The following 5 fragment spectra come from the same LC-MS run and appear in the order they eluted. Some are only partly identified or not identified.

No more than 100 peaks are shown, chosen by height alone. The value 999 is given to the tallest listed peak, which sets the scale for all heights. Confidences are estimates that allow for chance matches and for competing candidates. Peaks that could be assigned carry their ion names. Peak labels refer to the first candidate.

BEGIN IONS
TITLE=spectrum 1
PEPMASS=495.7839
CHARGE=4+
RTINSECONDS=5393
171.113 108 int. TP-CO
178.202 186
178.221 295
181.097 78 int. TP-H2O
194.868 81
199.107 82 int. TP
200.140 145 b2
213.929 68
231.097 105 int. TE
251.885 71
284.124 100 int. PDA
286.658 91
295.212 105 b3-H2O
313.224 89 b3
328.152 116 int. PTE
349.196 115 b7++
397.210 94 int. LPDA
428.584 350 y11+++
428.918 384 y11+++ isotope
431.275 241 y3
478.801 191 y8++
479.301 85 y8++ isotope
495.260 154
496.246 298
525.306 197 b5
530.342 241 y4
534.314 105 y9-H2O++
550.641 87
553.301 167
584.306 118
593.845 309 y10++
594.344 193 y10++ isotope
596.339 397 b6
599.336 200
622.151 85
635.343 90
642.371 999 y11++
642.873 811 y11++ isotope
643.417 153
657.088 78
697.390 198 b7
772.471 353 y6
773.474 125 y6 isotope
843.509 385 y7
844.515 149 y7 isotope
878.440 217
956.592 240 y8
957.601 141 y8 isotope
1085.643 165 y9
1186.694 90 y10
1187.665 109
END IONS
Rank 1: AKLPDATPTELAELVNK(me)R 0.65; alternatively AKLPDATPTELAELVNKR(me) 0.25
Same sequence; the site is what is uncertain.
Source protein: Vitamin D-binding protein (GC, F6WR51)
Observed mass: 1979.106 Da

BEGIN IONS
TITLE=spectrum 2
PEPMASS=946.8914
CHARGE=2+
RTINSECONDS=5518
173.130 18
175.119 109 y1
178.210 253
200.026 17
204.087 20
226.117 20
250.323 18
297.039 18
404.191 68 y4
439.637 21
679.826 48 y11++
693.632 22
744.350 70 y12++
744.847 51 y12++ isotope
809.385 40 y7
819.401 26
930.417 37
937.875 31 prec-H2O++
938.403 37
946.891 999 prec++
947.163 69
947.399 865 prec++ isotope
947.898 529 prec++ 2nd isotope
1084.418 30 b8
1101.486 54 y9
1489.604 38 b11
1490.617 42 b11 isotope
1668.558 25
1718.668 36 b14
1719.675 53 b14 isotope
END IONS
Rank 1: C(pyrocam)FDETRYEYLEGGDR 0.70
Observed mass: 1891.768 Da

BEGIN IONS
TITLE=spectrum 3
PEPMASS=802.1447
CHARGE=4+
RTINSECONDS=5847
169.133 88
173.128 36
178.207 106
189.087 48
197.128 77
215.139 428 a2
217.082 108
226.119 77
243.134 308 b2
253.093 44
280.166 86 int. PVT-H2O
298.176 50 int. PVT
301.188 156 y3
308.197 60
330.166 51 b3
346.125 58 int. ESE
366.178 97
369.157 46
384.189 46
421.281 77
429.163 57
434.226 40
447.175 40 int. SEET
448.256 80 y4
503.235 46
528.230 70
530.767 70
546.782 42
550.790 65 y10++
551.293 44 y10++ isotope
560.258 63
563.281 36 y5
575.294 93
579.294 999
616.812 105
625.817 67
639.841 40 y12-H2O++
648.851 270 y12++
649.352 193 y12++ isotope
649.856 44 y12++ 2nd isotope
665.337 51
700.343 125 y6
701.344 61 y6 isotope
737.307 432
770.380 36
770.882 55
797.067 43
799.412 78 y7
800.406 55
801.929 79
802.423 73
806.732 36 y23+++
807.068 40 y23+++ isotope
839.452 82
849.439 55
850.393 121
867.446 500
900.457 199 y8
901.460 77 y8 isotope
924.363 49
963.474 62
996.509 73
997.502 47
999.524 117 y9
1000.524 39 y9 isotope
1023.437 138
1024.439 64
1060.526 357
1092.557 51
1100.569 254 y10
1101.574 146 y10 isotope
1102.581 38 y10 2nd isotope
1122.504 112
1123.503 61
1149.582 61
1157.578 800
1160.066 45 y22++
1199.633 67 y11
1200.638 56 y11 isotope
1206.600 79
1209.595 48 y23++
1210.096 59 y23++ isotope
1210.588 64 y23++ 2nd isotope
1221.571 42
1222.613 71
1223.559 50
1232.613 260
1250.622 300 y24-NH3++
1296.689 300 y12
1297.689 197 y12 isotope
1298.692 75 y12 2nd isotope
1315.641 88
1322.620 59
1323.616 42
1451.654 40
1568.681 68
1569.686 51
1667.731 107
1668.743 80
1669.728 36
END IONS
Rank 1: LESEETVVLEAHDAN(deam)GDVPVTVTVHDFPGK 0.85
Intensity explained: 38%
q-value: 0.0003
Observed mass: 3204.550 Da

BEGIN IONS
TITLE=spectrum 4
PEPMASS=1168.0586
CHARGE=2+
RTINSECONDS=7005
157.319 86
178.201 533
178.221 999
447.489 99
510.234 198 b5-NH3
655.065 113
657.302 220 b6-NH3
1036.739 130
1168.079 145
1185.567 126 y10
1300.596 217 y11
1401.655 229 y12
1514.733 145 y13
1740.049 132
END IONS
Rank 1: QVGNQFFLTN(deam)GEMMTFDKVK 0.60
Observed mass: 2334.103 Da

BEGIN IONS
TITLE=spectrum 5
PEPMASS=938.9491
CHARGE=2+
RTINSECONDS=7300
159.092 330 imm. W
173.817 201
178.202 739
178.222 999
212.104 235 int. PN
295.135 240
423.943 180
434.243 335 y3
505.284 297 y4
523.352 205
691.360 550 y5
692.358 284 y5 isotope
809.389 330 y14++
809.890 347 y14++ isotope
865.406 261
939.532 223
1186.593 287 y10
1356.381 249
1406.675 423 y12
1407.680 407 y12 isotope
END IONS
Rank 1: ASTPNGYDN(-nh3)GIIWATWK 0.35
Observed mass: 1875.884 Da

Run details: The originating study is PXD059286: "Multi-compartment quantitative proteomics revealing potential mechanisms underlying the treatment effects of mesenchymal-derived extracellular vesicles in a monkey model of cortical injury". This one is from Macaca mulatta. Aged female rhesus monkeys received a cortical injury to the hand area of primary motor cortex and were given intravenous vehicle (PBS) or mesenchymal stromal cell-derived extracellular vesicles; brain tissue, CSF and plasma proteomes were profiled over time. These runs are depleted plasma collected 14 days after injury, before the second infusion, from six monkeys. Sample conditions: material: depleted plasma; health: cortical injury of primary motor cortex; time: 14 days after injury (before second infusion). Protease used: trypsin. The instrument was Orbitrap Fusion Lumos, and the fragmentation method was HCD.